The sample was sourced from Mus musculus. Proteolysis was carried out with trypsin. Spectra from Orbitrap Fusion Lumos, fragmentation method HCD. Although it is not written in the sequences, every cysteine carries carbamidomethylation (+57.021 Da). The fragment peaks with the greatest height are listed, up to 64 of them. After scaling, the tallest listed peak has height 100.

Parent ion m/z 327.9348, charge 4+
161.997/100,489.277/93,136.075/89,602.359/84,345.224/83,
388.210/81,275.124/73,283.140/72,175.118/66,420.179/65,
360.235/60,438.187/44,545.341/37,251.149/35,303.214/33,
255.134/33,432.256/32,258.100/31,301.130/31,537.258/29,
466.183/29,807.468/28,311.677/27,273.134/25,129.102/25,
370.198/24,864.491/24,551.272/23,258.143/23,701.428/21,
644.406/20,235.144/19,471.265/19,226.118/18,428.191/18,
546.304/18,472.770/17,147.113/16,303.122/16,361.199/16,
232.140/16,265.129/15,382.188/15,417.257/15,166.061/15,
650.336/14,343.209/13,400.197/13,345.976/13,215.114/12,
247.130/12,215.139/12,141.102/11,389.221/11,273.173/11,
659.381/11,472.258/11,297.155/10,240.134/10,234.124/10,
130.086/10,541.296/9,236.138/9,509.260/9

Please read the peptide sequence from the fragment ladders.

The precursor ion (m/z 327.9348, charge 4+) has a neutral mass of 1307.710 Da.

y series, reading in from the C-terminus, initial value water plus a proton (19.018):
y1 175.118: +156.100 = R
y? 417.257: +242.139 = a gap that could be E + L/I, or K + N
y? 546.304: +129.047 = E
y? 659.381: +113.077 = L/I
What is left from the last y ion to MH+: 649.34 = an unresolved gap

b series, read from the N-terminus, beginning at a proton (1.007):
b2 251.149: +250.142 = a gap that could be H + L/I
b3 388.210: +137.061 = H
b4 551.272: +163.062 = Y
b5 650.336: +99.064 = V

These singly charged ions give only part of the sequence: [gap 250.142]HYVLE[gap 242.139]R. I and L are not distinguished.

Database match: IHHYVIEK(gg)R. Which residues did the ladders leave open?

- IH: calculated 250.143, observed 250.142
- K(gg): calculated 242.138, observed 242.139
Total: 1307.710 Da calculated, 1307.710 Da from the precursor.

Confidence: 0.99
Peak assignments: {"Imm-Y": 136.08, "b3": 388.21, "y1": 175.12, "b2": 251.15, "b3-18": 370.20, "b4": 551.27, "y3": 546.30, "y2": 417.26, "b5": 650.34, "y4": 659.38}